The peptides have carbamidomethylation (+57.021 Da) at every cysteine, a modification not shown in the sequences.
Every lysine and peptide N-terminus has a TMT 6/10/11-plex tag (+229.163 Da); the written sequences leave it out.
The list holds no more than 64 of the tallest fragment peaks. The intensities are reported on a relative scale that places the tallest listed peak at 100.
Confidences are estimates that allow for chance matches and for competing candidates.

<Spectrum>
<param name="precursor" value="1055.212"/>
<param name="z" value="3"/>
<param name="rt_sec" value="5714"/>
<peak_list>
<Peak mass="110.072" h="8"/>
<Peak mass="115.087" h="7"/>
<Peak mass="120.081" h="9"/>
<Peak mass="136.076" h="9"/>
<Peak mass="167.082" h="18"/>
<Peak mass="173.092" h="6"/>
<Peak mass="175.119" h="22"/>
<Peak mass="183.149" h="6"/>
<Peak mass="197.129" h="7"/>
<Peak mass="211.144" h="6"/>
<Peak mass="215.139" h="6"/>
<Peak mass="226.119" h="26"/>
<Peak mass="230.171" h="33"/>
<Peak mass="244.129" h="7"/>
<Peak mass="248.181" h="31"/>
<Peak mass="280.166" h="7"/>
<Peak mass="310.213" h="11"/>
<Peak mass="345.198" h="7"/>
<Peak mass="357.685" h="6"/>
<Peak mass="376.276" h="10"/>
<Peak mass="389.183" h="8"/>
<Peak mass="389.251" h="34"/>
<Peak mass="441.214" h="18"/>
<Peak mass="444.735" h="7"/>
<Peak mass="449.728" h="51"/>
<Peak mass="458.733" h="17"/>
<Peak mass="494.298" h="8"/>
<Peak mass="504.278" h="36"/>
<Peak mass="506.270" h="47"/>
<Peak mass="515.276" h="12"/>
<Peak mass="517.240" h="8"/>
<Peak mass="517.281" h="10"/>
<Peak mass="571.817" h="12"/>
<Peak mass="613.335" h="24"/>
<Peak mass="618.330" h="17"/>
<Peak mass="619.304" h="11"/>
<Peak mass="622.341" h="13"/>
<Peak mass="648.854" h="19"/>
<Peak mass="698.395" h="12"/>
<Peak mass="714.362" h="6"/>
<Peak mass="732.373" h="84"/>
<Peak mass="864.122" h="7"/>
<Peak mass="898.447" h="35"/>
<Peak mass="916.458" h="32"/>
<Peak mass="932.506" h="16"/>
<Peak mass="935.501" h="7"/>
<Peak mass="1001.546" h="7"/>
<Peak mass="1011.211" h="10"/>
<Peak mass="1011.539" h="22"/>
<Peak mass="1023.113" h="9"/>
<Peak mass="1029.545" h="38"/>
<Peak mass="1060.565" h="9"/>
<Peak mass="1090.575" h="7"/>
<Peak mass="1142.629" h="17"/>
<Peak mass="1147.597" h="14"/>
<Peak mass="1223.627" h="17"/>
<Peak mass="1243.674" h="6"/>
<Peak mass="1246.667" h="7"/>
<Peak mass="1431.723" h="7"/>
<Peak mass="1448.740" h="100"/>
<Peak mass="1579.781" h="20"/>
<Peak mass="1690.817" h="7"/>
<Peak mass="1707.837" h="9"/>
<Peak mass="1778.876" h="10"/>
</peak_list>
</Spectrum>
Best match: DATTNPSLITAAAQMPQYQSIIDDTLR, 0.99
Mods: only the fixed ones
Formula: C133[13C]4H224N35[15N]O47S
Explained intensity: 62%
Backbone bonds with an ion: 19 of 26
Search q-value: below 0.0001
Measured neutral mass: 3162.614 Da
Stretches of unproven order: A2-T3, P6-S7, P16-Q17, S20-I22, T25-L26
Peak labels:
Y immonium: 136.076
int AT: 173.092
y1: 175.119
int IT-H2O: 197.129
int IT: 215.139
int PQ: 226.119
cleaved tag: 230.171
y4-NH3++: 244.129
b1: 345.198
int PQY: 389.183
y3: 389.251
y4: 504.278
int PQYQ: 517.240
b3: 517.281
b4: 618.330
y5: 619.304
b5-H2O: 714.362
b5: 732.373
b7-H2O: 898.447
b7: 916.458
y8: 932.506
a8: 1001.546
b8-H2O: 1011.539
b8: 1029.545
y9: 1060.565
b9: 1142.629
y10: 1223.627
b10: 1243.674
y12-NH3: 1431.723
y12: 1448.740
y13: 1579.781
y14-NH3: 1690.817
y14: 1707.837
y15: 1778.876

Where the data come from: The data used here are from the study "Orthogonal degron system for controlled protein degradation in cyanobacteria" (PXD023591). The specimen is from Synechococcus elongatus PCC 7942 = FACHB-805. The sample: strain: PCC 7942; method: TMT labelling, nanoLC-MS/MS Q Exactive HF-X, HCD DDA; mixed conditions: uninduced, 2 h induced, 4 h induced degron system (3 replicates each). Digest: trypsin.